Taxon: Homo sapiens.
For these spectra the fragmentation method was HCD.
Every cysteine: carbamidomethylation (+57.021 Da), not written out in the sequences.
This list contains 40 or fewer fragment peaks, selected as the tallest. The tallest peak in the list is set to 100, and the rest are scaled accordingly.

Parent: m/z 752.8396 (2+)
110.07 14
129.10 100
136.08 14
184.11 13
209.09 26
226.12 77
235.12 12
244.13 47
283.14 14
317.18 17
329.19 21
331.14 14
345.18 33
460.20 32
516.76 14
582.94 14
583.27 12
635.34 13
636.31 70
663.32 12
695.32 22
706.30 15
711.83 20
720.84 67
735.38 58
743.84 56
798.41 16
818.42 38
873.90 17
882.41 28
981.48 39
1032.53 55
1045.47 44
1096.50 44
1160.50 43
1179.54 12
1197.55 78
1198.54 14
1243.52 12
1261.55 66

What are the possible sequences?
DKTDYM[Oxidation]VGSYGPR, confident, 99%

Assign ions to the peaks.
136.08 -> imm. Y | 226.12 -> b2-18 | 244.13 -> b2 | 317.18 -> a3 | 329.19 -> y3 | 345.18 -> b3 | 460.20 -> b4 | 636.31 -> y6 | 663.32 -> y12-64^2 | 695.32 -> y12^2 | 706.30 -> b6-64 | 720.84 -> precursor-64^2 | 735.38 -> y7 | 818.42 -> y8-64 | 882.41 -> y8 | 981.48 -> y9-64 | 1045.47 -> y9 | 1096.50 -> y10-64 | 1160.50 -> y10 | 1197.55 -> y11-64 | 1261.55 -> y11

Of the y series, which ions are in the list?
y3, y6, y7, y8, y9, y10, y11 and y12.